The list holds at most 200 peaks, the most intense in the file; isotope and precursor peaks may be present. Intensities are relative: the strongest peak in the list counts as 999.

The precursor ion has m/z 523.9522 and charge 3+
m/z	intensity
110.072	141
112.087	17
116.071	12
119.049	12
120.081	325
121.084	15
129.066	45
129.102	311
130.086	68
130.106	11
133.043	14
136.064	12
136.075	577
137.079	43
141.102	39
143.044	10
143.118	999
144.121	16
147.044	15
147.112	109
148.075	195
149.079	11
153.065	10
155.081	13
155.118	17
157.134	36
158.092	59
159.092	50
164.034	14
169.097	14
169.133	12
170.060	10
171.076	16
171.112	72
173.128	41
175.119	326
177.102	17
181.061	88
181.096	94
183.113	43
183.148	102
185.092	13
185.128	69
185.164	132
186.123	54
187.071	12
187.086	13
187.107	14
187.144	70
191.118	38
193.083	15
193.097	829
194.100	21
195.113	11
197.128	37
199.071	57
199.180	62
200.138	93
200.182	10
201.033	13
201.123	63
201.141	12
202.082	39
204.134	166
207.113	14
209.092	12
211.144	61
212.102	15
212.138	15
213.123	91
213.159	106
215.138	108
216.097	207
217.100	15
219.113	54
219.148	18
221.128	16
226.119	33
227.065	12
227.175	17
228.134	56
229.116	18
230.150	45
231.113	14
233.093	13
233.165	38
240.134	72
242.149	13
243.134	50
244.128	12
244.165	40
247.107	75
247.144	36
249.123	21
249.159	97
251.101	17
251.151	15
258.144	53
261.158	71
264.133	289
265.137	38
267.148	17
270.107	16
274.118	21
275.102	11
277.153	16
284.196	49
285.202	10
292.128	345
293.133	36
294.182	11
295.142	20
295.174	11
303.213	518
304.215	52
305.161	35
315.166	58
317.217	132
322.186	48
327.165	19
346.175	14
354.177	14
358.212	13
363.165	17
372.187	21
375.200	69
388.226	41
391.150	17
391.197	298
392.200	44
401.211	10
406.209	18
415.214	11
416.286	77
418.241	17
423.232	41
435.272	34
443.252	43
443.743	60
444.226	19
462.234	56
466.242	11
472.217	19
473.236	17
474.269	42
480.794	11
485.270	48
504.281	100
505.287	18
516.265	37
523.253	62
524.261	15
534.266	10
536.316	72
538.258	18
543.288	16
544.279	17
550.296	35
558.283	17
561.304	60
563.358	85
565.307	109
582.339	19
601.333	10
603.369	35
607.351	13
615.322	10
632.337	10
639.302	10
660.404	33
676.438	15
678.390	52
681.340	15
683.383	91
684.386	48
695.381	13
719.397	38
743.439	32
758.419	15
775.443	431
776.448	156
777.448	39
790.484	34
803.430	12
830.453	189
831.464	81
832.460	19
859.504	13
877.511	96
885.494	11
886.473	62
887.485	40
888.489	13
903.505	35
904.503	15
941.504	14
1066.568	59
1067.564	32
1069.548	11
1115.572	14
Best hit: [Carbamidomethyl]-YAVLYQPLFDKR 70%
Measured neutral mass: 1568.835 Da
Peak identities:
112.09 imm(R-NH3)
120.08 imm(F)
121.08 imm(F) isotope
136.08 imm(Y)
137.08 imm(Y) isotope
143.12 int AV-CO
144.12 int AV-CO isotope
158.09 y1-NH3
171.11 int AV
175.12 y1
183.15 int PL-CO
185.16 int VL-CO
193.10 a1
194.10 a1 isotope
211.14 int PL
213.16 int VL
226.12 int QP
233.17 int LF-CO
244.13 int DK
249.16 int LY-CO
261.16 int LF
264.13 a2
265.14 a2 isotope
274.12 b2-H2O
277.15 int LY
284.20 int AVL
285.20 y2-H2O
292.13 b2
293.13 b2 isotope
303.21 y2
304.22 y2 isotope
358.21 int PLF
388.23 y6 2+
391.20 b3
392.20 b3 isotope
401.21 y3-NH3
418.24 y3
443.25 y7-H2O 2+
443.74 y7-NH3 2+
473.24 int PLFD
504.28 b4
505.29 b4 isotope
565.31 y4
601.33 int PLFDK
678.39 y5
758.42 y6-NH3
775.44 y6
776.45 y6 isotope
777.45 y6 2nd isotope
885.49 y7-H2O
886.47 y7-NH3
903.51 y7
904.50 y7 isotope
1066.57 y8
1067.56 y8 isotope

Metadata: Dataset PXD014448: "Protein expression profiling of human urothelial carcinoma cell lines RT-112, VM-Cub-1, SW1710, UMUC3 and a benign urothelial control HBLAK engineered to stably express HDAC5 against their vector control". The material is from Homo sapiens. Protein digestion was performed with trypsin. The fragmentation method was HCD, and the measurements were made on Q Exactive.